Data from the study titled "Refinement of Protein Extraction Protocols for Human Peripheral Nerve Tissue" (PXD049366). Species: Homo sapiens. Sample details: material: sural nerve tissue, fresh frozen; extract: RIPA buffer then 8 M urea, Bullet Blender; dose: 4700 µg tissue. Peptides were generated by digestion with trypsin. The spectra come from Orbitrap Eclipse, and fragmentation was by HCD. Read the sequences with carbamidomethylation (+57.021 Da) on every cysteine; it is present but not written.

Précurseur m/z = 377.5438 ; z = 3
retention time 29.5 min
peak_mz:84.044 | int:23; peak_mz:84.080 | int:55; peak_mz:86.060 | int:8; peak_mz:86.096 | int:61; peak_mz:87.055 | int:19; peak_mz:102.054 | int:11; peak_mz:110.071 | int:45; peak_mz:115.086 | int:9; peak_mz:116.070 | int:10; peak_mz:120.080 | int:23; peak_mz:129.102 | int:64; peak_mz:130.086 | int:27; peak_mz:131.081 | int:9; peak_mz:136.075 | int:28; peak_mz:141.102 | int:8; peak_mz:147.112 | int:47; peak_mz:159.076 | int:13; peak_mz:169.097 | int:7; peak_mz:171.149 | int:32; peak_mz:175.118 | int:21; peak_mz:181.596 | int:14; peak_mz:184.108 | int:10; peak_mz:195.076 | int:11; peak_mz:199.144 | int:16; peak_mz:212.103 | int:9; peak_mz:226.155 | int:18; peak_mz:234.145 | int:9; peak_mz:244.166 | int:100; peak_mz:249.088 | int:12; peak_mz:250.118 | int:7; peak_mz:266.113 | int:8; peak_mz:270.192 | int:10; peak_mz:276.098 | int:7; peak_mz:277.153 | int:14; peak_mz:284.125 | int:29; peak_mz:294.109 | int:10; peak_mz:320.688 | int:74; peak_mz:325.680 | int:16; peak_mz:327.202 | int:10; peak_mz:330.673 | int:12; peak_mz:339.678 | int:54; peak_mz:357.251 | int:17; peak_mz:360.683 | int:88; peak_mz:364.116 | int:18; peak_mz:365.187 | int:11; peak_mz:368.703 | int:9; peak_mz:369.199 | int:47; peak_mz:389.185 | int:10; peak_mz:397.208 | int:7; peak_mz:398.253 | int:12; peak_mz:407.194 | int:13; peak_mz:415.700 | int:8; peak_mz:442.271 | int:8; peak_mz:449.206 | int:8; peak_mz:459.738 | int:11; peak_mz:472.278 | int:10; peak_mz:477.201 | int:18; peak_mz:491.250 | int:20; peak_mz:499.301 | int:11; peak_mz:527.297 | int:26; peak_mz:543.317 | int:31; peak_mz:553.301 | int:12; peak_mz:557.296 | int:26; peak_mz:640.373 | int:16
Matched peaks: {"147.112": "y1 +K", "234.145": "y2 +S", "491.250": "y5 +DAA", "270.192": "b2 +RL", "398.253": "b3 +Q", "527.297": "b4 +E", "640.373": "b5 +L", "320.688": "b5(2+)", "129.102": "y1-H2O", "130.086": "y1-NH3", "369.199": "b6-H2O(2+)", "499.301": "a4", "84.044": "imm(E-H2O)", "84.080": "imm(K-NH3)", "86.096": "imm(L/I)", "102.054": "imm(E)"}
Match: RLQELDAASK 99%
Modifications: none
Matched intensity: 37%
Source protein: Clathrin light chain B (CLTB, P09497)
Location: 113-122
Observed mass: 1129.610 Da
Order taken from the database: R1-L2, D6-A8